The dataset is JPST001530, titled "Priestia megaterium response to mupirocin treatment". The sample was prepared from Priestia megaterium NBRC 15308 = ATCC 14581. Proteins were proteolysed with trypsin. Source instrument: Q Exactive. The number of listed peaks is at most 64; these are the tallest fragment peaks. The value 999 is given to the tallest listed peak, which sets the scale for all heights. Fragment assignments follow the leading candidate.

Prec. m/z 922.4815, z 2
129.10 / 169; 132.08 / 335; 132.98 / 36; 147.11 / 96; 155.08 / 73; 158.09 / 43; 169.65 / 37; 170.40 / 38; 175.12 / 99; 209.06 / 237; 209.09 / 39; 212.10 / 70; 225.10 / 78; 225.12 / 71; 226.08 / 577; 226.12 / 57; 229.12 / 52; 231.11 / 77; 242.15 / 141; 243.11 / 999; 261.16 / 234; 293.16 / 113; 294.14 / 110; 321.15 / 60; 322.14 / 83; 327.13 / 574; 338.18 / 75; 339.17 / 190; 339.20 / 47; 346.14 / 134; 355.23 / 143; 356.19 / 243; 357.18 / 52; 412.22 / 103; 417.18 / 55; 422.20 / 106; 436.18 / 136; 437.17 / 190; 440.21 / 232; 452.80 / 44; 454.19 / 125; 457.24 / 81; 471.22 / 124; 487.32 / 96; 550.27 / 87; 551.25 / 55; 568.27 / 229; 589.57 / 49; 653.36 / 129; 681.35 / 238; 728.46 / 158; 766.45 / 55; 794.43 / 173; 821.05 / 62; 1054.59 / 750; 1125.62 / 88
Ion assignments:
ion	m/z
y1 +K	147.11
y2 +N	261.16
y4 +LL	487.32
y6 +IQ	728.46
y10	1054.59
y11 +A	1125.62
b2 +NQ	243.11
b3 +I	356.19
b4 +D	471.22
y1-H2O	129.10
b2-H2O	225.10
b2-NH3	226.08
b3-H2O	338.18
b3-NH3	339.17
b4-NH3	454.19
internal PG	155.08
internal PGG	212.10
internal APG	226.12
internal ID	229.12
internal QI	242.15
internal PGGD	327.13
internal IQL	355.23
internal QID	357.18
internal PGGDI	440.21
internal PGGDIQ	568.27
Peptide: NQIDFTAPGGDIQLLNK
Match confidence: 0.99
Mods: none; Intensity explained: 64%; Backbone bonds with an ion: 9 of 16; Protein: Leader peptide-processing serine protease (BG04_5679, A0A0B6AYN9); Position in protein: 354-370; Organism: Priestia megaterium; Stretches of unproven order: N1-Q2, F5-T6, P8-D11, I12-Q13